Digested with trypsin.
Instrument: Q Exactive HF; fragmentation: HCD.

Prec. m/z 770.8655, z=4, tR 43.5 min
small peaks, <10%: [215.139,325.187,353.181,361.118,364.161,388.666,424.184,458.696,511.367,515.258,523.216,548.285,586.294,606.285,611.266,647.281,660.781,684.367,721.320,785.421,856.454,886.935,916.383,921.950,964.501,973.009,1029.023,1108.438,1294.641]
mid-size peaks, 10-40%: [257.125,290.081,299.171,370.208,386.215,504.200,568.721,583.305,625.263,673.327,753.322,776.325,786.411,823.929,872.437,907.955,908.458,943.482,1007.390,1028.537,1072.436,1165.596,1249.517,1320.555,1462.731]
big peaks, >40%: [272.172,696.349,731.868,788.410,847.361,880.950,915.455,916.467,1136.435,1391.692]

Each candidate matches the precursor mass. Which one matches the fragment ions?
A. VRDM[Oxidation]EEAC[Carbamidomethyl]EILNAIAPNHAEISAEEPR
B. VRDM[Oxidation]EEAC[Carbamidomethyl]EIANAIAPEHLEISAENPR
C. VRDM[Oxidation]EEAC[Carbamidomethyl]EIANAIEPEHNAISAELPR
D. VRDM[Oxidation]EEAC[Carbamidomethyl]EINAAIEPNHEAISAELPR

Which one? B, VRDM[Oxidation]EEAC[Carbamidomethyl]EIANAIAPEHLEISAENPR. For the b and y ions, the match counts are 14 for A, 34 for B, 22 for C and 19 for D.

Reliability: almost certain
Peak labels:
y2: 272.172
y3: 386.215
y4: 515.258
y5: 586.294
y6: 673.327
y7: 786.411
y8: 915.455
y9: 1028.537
y10: 1165.596
y10++: 583.305
y11: 1294.641
y12: 1391.692
y12++: 696.349
y13: 1462.731
y13++: 731.868
y14++: 788.410
y15++: 823.929
y16++: 880.950
y17++: 916.467
y18++: 973.009
b5: 647.281
b6: 776.325
b6++: 388.666
b7: 847.361
b7++: 424.184
b8: 1007.390
b8++: 504.200
b9: 1136.435
b9++: 568.721
b10: 1249.517
b10++: 625.263
b11: 1320.555
b11++: 660.781
b13++: 753.322
y16-NH3++: 872.437
y17-NH3++: 907.955
y18-NH3++: 964.501
y19-NH3++: 1029.023
b9-CH4SO: 1072.436
a9: 1108.438
int. ANA: 257.125
int. C[Carbamidomethyl]E: 290.081
int. IAN: 299.171
int. EAC[Carbamidomethyl]: 361.118
int. PEH: 364.161
int. IANA: 370.208
int. PEHLE: 606.285
y17-NH3++ isotope: 908.458